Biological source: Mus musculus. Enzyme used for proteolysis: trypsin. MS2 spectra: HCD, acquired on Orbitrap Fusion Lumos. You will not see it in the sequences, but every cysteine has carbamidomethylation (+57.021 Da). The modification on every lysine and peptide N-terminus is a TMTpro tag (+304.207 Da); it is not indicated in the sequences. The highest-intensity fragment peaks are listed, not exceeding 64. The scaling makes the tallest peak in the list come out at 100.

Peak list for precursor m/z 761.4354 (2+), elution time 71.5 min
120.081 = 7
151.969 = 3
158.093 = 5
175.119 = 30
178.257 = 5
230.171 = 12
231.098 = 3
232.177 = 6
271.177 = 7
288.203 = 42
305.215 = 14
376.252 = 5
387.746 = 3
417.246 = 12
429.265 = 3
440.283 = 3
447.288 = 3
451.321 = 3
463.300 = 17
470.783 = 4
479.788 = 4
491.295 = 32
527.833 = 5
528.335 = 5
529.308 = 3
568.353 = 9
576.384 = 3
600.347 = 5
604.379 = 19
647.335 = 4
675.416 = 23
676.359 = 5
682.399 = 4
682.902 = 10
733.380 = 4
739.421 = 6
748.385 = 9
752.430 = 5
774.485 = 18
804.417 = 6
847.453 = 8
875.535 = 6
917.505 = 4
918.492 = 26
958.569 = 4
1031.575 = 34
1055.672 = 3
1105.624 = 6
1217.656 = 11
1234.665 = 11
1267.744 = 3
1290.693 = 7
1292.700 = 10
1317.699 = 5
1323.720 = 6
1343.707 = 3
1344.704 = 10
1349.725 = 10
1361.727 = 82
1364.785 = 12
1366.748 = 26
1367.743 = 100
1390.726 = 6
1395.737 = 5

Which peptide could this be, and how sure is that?
WIAVTTEEIR - 99%

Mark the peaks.
ion	m/z
y1-17	158.093
y1	175.119
int TE	231.098
y2-17	271.177
y2	288.203
tag ion	305.215
y3	417.246
a1	463.300
b1	491.295
a2	576.384
b2	604.379
y5	647.335
b3	675.416
y6	748.385
precursor-18^2	752.430
b4	774.485
y7	847.453
b5	875.535
y8	918.492
b6-18	958.569
y9	1031.575
b7	1105.624
b8	1234.665

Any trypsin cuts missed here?
No site was missed.

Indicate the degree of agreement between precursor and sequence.
The calculated m/z equals 761.4334; accordingly, the error equals +2.6 ppm.

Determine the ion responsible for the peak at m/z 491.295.
The ion b1 gives the peak at m/z 491.295; it corresponds to the first residue (W), charge 1+.